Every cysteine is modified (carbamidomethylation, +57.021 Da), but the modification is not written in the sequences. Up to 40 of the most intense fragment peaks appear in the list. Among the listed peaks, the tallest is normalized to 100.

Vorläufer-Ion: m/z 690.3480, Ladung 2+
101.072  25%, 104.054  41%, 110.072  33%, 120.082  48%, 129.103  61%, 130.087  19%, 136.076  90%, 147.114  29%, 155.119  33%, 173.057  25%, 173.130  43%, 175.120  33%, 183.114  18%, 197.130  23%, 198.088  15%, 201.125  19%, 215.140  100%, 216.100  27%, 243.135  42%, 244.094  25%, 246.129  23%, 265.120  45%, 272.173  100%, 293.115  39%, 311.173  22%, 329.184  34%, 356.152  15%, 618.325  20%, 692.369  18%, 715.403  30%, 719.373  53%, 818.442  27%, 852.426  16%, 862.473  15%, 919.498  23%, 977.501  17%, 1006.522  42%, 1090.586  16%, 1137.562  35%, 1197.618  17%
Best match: EIMSTVTSELNR
Confidence: very strong
Modifications: none | Backbone bonds with an ion: 7 of 11 | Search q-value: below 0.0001 | Protein: Carboxylic ester hydrolase (CAALFM_C203140CA, A0A1D8PGT1) | Residues: 463-474 | Taxon: Candida albicans | Measured neutral mass: 1378.681 Da | Order not fixed by the main ion series: E1-I2, S8-N11
Identified fragments:
mz,ion
104.054,imm M
175.120,y1
215.140,a2
243.135,b2
618.325,y5
719.373,y6
818.442,y7
919.498,y8
1006.522,y9
1137.562,y10

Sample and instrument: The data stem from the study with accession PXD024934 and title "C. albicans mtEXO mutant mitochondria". The sample was obtained from Candida albicans. The sample: material: isolated mitochondria; extract: FASP trypsin digest. The proteins were cleaved with trypsin. Tandem mass spectra were obtained on LTQ Orbitrap Elite by means of HCD fragmentation.